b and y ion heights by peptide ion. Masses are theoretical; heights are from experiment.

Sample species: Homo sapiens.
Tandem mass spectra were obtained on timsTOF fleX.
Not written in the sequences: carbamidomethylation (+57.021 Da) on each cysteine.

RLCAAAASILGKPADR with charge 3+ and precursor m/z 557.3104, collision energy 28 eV
458.236 30 y(4)
643.334 60 b(6)
643.352 31 y(6)
714.372 100 b(7)
756.436 64 y(7)

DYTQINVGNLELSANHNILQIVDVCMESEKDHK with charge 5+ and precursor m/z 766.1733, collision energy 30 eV
508.204 65 b(4)
621.288 100 b(5)
631.779 80 y(10)^2
689.292 57 y(11)^2
735.331 23 b(6)
738.827 99 y(12)^2
743.368 33 y(6)
795.369 58 y(13)^2
834.399 42 b(7)
859.398 79 y(14)^2
891.421 57 b(8)
915.940 43 y(15)^2
942.448 42 b(17)^2
998.990 65 b(18)^2
1005.464 11 b(9)
1029.503 87 y(17)^2
1118.548 48 b(10)
1119.561 64 b(20)^2
1163.482 46 y(9)

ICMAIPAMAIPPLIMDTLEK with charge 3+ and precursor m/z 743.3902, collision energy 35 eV
476.200 100 b(4)
589.284 99 b(5)
736.355 71 y(6)
757.374 33 b(7)
959.451 91 b(9)
1059.575 13 y(9)
1156.628 84 y(10)

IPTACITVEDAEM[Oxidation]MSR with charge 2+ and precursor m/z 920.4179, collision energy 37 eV
543.260 85 b(5)
656.344 32 b(6)
856.460 49 b(8)
984.376 100 y(8)
985.502 59 b(9)
1083.445 13 y(9)
1184.492 65 y(10)

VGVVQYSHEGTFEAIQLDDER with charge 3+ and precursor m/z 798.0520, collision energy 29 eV
304.162 25 y(2)
388.183 62 y(6)^2
419.188 50 y(3)
444.725 69 y(7)^2
480.243 24 y(8)^2
483.293 76 b(5)
528.759 45 b(10)^2
534.215 66 y(4)
544.765 50 y(9)^2
579.283 20 b(11)^2
618.299 46 y(10)^2
646.356 44 b(6)
647.299 78 y(5)
652.817 56 b(12)^2
697.333 84 y(12)^2
717.338 31 b(13)^2
733.388 40 b(7)
752.857 100 b(14)^2
775.358 99 y(6)
809.399 79 b(15)^2
830.384 66 y(14)^2
870.447 17 b(8)
873.428 73 b(16)^2
873.900 50 y(15)^2
888.442 80 y(7)
929.970 18 b(17)^2
955.432 24 y(16)^2
959.479 29 y(8)
987.484 50 b(18)^2
999.489 19 b(9)
1019.461 47 y(17)^2
1068.995 51 y(18)^2
1088.522 25 y(9)
1109.519 11 b(20)^2
1118.529 18 y(19)^2
1147.040 57 y(20)^2
1157.559 20 b(11)
1235.590 39 y(10)
1304.627 27 b(12)
1393.659 17 y(12)
1433.670 30 b(13)
1617.791 54 b(15)

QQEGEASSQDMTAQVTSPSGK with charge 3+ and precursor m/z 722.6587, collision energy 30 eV
388.219 56 y(4)
402.217 25 y(8)^2
437.735 35 y(9)^2
475.251 37 y(5)
488.259 42 y(10)^2
553.779 51 y(11)^2
572.231 18 b(5)
576.299 67 y(6)
643.268 53 b(6)
675.367 100 y(7)
718.838 36 y(14)^2
730.300 34 b(7)
803.426 36 y(8)
817.332 26 b(8)
874.463 37 y(9)
945.391 26 b(9)
975.511 43 y(10)
1060.418 28 b(10)
1191.458 13 b(11)
1221.578 46 y(12)
1292.506 17 b(12)
1363.543 6 b(13)
1491.602 33 b(14)

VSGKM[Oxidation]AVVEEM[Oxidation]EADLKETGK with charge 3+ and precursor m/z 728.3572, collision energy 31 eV
562.320 49 y(5)
597.281 100 b(11)^2
698.319 81 y(12)^2
747.853 79 y(13)^2
990.469 19 b(18)^2
1042.498 74 y(19)^2

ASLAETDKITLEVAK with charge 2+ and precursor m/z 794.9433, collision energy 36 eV
218.150 70 y(2)
317.218 63 y(3)
343.198 97 b(4)
472.240 87 b(5)
559.345 37 y(5)
573.288 52 b(6)
660.393 13 y(6)
688.315 58 b(7)
773.477 34 y(7)
901.572 52 y(8)
929.494 87 b(9)
1016.599 30 y(9)
1030.542 39 b(10)
1117.646 15 y(10)
1246.689 57 y(11)
1272.668 27 b(12)
1317.726 100 y(12)
1371.737 43 b(13)

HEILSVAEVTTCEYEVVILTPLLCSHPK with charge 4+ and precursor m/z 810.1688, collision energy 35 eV
440.232 94 b(8)^2
476.258 76 y(8)^2
540.290 99 b(10)^2
580.309 9 b(5)
583.324 94 y(10)^2
628.287 46 y(5)
679.377 73 b(6)
738.934 100 y(13)^2
750.414 24 b(7)
879.457 37 b(8)
949.508 53 y(16)^2
951.508 22 y(8)
978.525 38 b(9)
980.472 41 b(17)^2
1029.524 27 y(17)^2
1052.556 11 y(9)
1080.047 66 y(18)^2
1130.571 64 y(19)^2
1165.640 22 y(10)
1180.105 59 y(20)^2

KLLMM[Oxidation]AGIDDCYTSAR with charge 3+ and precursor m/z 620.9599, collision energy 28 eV
352.695 100 b(6)^2
434.236 70 y(4)
486.311 55 b(4)
597.299 61 y(5)
632.790 81 b(11)^2
633.346 64 b(5)
704.383 14 b(6)
757.330 31 y(6)
761.405 12 b(7)
764.846 71 b(13)^2
872.357 45 y(7)
874.489 81 b(8)
987.384 12 y(8)
989.516 35 b(9)
1157.489 30 y(10)

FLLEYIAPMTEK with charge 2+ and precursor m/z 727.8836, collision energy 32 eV
261.160 38 b(2)
374.244 31 b(3)
377.203 21 y(3)
503.286 28 b(4)
508.244 37 y(4)
605.296 44 y(5)
666.350 24 b(5)
676.333 72 y(6)
779.434 36 b(6)
789.417 100 y(7)
850.471 20 b(7)
952.481 69 y(8)
1078.564 13 b(9)
1081.523 35 y(9)
1194.608 21 y(10)
1307.692 11 y(11)